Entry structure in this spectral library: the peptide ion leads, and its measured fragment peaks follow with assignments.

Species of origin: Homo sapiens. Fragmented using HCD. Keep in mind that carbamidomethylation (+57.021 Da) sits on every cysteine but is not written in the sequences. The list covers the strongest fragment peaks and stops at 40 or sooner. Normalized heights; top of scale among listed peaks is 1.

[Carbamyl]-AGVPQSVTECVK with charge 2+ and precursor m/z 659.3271
```text
1047.514   1.000 [y9]
822.402   0.538 [y7]
172.072   0.430 [b2]
243.145   0.426 [a3]
226.119   0.343 [internal-PQ]
330.166   0.311 [internal-VTE]
524.261   0.299 [y9^2]
636.302   0.285 [y5]
217.118   0.266
217.082   0.237
615.383   0.211
129.102   0.191 [y1-18]
500.355   0.177
406.212   0.172 [y3]
950.461   0.165 [y8]
175.119   0.156
515.747   0.153 [y9-17^2]
271.140   0.141 [b3]
535.255   0.134 [y4]
313.151   0.131 [internal-PQS]
214.119   0.125
394.208   0.121
735.372   0.117 [y6]
147.113   0.114 [y1]
1003.488   0.108
200.139   0.098
412.219   0.097 [internal-VPQS]
198.124   0.095 [internal-PQ-28]
933.436   0.083 [y8-17]
466.729   0.081 [y8-18^2]
391.128   0.081 [internal-TEC]
641.361   0.080
1029.502   0.077 [y9-18]
295.140   0.075 [internal-PQS-18]
642.309   0.073 [internal-PQSVTE]
371.192   0.072
515.255   0.069 [y9-18^2]
802.341   0.068
399.187   0.068
271.177   0.062
```
Reliability: 99%